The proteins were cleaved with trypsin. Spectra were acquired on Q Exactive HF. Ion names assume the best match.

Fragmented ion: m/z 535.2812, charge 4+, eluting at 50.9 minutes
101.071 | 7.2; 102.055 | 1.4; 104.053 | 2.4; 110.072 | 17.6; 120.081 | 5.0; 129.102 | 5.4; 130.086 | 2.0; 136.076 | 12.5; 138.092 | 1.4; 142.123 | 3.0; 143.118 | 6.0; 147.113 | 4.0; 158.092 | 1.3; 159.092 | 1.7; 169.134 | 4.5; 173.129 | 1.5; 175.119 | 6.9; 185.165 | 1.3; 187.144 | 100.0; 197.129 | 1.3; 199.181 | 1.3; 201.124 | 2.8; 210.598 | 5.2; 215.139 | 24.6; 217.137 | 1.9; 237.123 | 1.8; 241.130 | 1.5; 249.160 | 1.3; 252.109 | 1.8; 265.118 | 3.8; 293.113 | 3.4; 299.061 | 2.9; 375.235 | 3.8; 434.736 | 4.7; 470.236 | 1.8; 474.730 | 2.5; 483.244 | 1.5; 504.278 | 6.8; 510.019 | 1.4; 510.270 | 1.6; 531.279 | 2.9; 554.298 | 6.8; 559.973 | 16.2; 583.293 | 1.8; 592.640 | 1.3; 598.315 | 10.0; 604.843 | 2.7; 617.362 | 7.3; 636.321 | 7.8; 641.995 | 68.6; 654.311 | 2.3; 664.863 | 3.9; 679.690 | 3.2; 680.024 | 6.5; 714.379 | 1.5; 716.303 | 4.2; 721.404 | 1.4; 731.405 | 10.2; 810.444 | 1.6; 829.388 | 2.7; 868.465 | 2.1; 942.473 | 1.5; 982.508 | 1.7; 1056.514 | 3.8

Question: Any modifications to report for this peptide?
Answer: Negative.

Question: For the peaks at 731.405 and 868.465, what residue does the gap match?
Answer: The separation is 137.060, consistent with histidine (H) at residue mass 137.059.

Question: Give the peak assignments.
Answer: y_1 +R 175.119; y_3 +TV 375.235; y_4 +E 504.278; y_5 +I 617.362; y_6 +N 731.405; y_7 +H 868.465; y_7^2 434.736; y_8 +N 982.508; y_10^2 +IL 604.843; y_14^3 559.973; y_15^3 +D 598.315; y_16^3 +M 641.995; y_17^3 +L 679.690; y_17^4 510.019; b_2 +TL 215.139; y_1-NH3 158.092; y_6-NH3 714.379; y_8-NH3^2 483.244; b_2-H2O 197.129; a_2 187.144; internal TV-CO 173.129; internal TV 201.124; internal NH 252.109; internal DTRP 470.236; imm E 102.055; imm M 104.053; imm H 110.072; y_17^4 iso1 510.270; y_17^3 iso1 680.024

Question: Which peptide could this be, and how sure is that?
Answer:
1. TLMDTRPDILNHNIETVR (prob. 99%)